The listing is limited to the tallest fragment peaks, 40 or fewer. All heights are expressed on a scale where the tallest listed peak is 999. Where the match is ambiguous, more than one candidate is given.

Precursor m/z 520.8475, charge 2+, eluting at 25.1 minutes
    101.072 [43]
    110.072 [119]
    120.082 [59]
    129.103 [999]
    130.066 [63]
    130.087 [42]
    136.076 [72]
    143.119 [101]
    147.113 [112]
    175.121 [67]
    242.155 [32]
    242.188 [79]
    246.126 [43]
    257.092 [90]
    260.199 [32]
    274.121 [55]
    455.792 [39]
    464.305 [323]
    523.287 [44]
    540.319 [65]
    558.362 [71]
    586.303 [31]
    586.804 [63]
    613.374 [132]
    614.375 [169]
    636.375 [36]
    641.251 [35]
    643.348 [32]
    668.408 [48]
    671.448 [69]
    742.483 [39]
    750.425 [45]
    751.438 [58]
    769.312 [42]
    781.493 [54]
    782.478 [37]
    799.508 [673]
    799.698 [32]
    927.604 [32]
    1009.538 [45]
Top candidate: LKGAIANLLK (99%)
Modified residues: none | Formula: C48H89N13O12 | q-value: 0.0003 | Source protein: Histidine kinase (C3Y92_01785, A0A4P6HXP9) | Protein positions: 387-396 | Measured neutral mass: 1039.680 Da | Order taken from the database: A6-N7
Peak annotations:
147.113	y1
260.199	y2
558.362	y5
671.448	y6
742.483	y7
799.508	y8
927.604	y9
464.305	y9++
242.188	b2
668.408	b7
781.493	b8
129.103	y1-H2O
130.087	y1-NH3
782.478	y8-NH3
455.792	y9-NH3++

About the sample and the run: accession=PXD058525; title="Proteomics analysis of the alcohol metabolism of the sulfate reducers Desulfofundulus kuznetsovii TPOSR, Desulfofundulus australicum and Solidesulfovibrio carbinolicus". Experimental condition: material: cells; genotype: wild type; treatment: electron donor: methanol; dose: 20 mM; medium: sulfate basal medium with cobalt and vitamin B12; time: mid-exponential phase. Cleaved with trypsin. Recorded with HCD fragmentation (instrument: Orbitrap Exploris 480).